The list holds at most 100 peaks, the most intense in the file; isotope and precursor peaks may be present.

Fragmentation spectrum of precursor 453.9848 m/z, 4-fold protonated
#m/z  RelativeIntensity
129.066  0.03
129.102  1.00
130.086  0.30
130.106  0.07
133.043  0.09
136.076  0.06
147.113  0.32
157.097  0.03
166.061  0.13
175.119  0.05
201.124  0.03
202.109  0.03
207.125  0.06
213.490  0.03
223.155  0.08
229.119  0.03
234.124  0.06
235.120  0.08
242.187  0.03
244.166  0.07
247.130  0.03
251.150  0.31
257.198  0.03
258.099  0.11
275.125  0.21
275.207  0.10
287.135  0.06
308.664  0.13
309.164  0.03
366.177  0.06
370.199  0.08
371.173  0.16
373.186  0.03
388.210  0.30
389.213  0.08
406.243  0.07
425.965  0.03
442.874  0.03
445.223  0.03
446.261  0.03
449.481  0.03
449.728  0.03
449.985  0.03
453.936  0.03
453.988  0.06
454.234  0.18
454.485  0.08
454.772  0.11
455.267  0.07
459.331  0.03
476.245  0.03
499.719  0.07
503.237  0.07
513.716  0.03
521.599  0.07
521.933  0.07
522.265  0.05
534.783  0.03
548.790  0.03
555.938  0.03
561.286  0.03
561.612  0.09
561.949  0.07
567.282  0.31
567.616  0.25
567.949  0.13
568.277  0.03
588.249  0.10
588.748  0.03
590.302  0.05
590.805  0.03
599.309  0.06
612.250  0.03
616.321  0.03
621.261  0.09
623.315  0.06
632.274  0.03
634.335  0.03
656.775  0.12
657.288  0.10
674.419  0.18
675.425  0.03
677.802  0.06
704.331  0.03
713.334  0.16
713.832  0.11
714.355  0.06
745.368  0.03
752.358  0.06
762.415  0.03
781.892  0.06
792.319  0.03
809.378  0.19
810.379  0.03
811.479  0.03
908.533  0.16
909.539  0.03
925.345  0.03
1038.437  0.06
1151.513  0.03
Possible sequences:
1. IHHLDEC(cam)PHSQALKK - 0.99
Modified residues: carbamidomethylation on C7 | Precursor mass error: +0.0 ppm | Explained intensity: 64% | Bond coverage: 11 of 14
Annotated peaks: y1-H2O 129.102, y1 147.113, y14+++ 567.282, b2 251.150, b3 388.210, y1-NH3 130.086, y14+++ 13C 567.616, int(HH) 275.125, y6 674.419, y8 908.533, y14+++ 13C2 567.949, b5++ 308.664, y2 275.207, imm C(cam) 133.043, int(PH) 235.120, b3-H2O 370.199, a2 223.155, b3 13C 389.213, y1-H2O 13C 130.106, int(HHLD) 503.237, y13+++ 521.599, y7++ 406.243, y13+++ 13C 521.933, y13++ 781.892, int(PH-CO) 207.125, int(SQA) 287.135, int(HLD) 366.177, p++++ 453.988, y10++ 599.309, b11++ 677.802, y10-H2O++ 590.302, y13+++ 13C2 522.265, b5++ 13C 309.164, p-H2O++++ 449.481, y4 459.331, y8 13C 909.539, b6++ 373.186, int(HH-CO) 247.130, y7 811.479, y10-H2O++ 13C 590.805, b6 745.368, y9++ 534.783, y8-NH3++ 446.261, int(PHSQAL) 634.335, int(LD) 229.119, y2-H2O 257.198, y6 13C 675.425, int(LK) 242.187, int(LD-CO) 201.124, p-NH3++++ 449.728, b5 616.321

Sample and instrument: organism=Homo sapiens. Sample conditions: material: lung tissue; clinical group: lung adenocarcinoma tumor; method: nanoLC-MS/MS, Q Exactive Plus, data-dependent, label-free. Fragmentation was done with HCD.